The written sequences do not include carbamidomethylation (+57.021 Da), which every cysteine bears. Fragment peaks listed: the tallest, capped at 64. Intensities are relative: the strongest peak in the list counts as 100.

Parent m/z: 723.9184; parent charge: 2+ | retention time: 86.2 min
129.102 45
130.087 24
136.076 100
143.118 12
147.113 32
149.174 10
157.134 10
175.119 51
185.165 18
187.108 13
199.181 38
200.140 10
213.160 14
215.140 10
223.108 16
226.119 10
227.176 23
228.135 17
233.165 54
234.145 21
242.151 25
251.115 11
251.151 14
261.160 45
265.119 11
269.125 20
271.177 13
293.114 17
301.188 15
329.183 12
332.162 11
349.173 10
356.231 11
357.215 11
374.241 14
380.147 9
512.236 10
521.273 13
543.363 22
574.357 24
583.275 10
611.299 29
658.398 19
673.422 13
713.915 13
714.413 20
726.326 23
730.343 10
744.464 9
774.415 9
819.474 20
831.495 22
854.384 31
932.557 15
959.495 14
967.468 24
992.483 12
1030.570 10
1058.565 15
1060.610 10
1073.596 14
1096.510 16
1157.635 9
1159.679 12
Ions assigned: y1+ = 147.113, y5+ = 574.357, y6+ = 673.422, y7+ = 744.464, y8+ = 831.495, b2+ = 261.160, b3+ = 374.241, b7+ = 774.415, b10+ = 1073.596, y1-H2O+ = 129.102, y1-NH3+ = 130.087, y3-NH3+ = 357.215, b3-H2O+ = 356.231, a2+ = 233.165, internal SIQ = 329.183
Peptide: LFINQSAVSIQVK - 99%
Mass error: -1.4 ppm; Backbone bonds with an ion: 8 of 12; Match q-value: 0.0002; Precursor neutral mass: 1445.822 Da
Apparently also in the isolation window: ERVQLFEGVVIR/2 at m/z 722.92, with y1+ = 175.119, y5+ = 543.363, y7+ = 819.474, y8+ = 932.557, b8+ = 959.495, b9+ = 1058.565, y9+ = 1060.610, b10+ = 1157.635, y10+ = 1159.679

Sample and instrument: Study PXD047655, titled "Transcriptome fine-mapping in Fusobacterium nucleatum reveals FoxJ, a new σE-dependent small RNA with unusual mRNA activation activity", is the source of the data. Sample source (organism): Fusobacterium nucleatum subsp. nucleatum ATCC 23726. Conditions of this sample: strain: ATCC 23726; material: cells; genome: NZ_CP028109.1. Enzyme: trypsin. The fragmentation method was HCD, and the measurements were made on Orbitrap Fusion.